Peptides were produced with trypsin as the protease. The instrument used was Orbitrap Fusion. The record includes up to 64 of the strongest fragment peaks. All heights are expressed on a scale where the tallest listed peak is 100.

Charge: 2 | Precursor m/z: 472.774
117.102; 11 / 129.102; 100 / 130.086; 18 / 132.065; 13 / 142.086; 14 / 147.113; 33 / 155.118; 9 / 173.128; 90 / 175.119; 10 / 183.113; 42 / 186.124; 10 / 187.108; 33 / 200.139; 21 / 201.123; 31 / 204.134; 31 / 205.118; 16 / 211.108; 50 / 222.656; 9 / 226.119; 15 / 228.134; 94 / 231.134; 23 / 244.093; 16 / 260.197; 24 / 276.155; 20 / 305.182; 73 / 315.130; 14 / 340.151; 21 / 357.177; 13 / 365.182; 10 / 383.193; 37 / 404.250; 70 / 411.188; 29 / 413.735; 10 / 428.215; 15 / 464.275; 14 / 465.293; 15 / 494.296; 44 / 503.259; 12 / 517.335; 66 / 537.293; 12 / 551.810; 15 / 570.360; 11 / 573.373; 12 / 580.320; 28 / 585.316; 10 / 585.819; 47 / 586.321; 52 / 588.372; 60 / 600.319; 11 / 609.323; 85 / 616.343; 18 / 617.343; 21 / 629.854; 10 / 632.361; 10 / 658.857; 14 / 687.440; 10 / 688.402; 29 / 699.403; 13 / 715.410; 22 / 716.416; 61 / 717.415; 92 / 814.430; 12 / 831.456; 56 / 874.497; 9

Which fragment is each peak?
y1 +K 147.113
y2 +G 204.134
y3 +T 305.182
y4 +V 404.250
y5 +I 517.335
y6 +A 588.372
y7 +E 717.415
y8 +N 831.456
b2 +LN 228.134
b3 +E 357.177
b4 +A 428.215
y1-H2O 129.102
y1-NH3 130.086
y2-H2O 186.124
y2-NH3 187.108
y6-H2O 570.360
y7-H2O 699.403
y8-NH3 814.430
b2-NH3 211.108
b3-NH3 340.151
b4-NH3 411.188
a2 200.139
internal VT-CO 173.128
internal VT-H2O 183.113
internal VT 201.123
internal NE 244.093
internal NEA 315.130

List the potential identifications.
{"LNEAIVTGK": "high"}